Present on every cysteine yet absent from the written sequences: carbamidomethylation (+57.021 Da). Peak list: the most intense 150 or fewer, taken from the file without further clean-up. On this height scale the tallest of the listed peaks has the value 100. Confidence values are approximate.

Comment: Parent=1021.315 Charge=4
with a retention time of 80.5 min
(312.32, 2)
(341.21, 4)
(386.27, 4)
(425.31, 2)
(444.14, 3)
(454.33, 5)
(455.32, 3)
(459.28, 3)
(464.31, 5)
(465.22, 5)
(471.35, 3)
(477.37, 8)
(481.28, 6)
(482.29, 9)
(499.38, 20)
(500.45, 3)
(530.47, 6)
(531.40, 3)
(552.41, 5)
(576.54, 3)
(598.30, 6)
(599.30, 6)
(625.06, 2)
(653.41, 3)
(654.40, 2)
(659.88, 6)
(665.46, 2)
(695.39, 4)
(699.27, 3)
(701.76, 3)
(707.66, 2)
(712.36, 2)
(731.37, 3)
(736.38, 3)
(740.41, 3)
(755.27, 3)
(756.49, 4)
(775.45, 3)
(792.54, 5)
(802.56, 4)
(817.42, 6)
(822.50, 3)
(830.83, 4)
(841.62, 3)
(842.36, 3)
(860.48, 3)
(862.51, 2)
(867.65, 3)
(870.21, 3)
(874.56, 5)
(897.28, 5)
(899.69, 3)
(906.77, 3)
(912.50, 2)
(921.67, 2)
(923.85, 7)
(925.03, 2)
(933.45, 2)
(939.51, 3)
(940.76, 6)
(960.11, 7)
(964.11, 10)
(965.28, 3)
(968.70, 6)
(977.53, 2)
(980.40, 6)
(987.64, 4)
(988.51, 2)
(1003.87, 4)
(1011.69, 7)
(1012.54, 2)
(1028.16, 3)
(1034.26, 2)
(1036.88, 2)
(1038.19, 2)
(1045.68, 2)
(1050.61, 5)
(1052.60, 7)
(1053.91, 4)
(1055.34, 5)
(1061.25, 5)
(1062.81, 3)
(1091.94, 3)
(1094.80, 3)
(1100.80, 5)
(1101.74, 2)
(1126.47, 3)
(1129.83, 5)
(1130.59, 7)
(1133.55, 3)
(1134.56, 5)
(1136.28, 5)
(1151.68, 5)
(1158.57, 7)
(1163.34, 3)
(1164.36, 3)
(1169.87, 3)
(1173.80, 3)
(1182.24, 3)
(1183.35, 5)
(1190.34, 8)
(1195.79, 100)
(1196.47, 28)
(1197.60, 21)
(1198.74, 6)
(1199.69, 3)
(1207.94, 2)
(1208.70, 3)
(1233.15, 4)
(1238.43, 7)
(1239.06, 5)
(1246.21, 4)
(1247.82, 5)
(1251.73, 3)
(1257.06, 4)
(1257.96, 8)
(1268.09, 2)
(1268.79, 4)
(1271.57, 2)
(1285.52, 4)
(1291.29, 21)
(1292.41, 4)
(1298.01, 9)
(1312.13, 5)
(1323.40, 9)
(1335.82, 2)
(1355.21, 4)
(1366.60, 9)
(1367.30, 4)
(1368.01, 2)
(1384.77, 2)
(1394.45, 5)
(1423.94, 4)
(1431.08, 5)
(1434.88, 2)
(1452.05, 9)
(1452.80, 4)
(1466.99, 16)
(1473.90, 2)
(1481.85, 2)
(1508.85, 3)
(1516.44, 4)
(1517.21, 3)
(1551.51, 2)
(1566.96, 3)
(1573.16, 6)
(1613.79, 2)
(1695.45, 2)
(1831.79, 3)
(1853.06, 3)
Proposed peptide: VLTGQPVDELVSLSETVDQLIIGVNKHPLLGWTAGGVAR
Probability: 0.99
Alternatives: none found
Formula: C183H301N49O56 | Calculated mass: 4081.2212 Da | Share of listed intensity explained: 10% | Backbone bonds with an ion: 10 of 38 | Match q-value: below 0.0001 | Neutral mass: 4081.231 Da | Order not shown by the fragments: V1-Q5, P6-V7, D8-E9, S12-L13, S14-L29, W32-A34, G35-R39
Ion assignments: 459.28 [y5], 817.42 [y8], 874.56 [y9], 987.64 [y10], 1366.60 [y26++], 499.38 [b5], 695.39 [b7], 939.51 [b9], 1052.60 [b10], 1151.68 [b11], 482.29 [b5-NH3], 500.45 [b5 13C], 988.51 [y10 13C]

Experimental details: The biological material was derived from Cutibacterium granulosum DSM 20700. The peptides come from proteins digested with trypsin. These are CID spectra acquired on Orbitrap Fusion Lumos. Fragment m/z values are accurate only to about 0.5.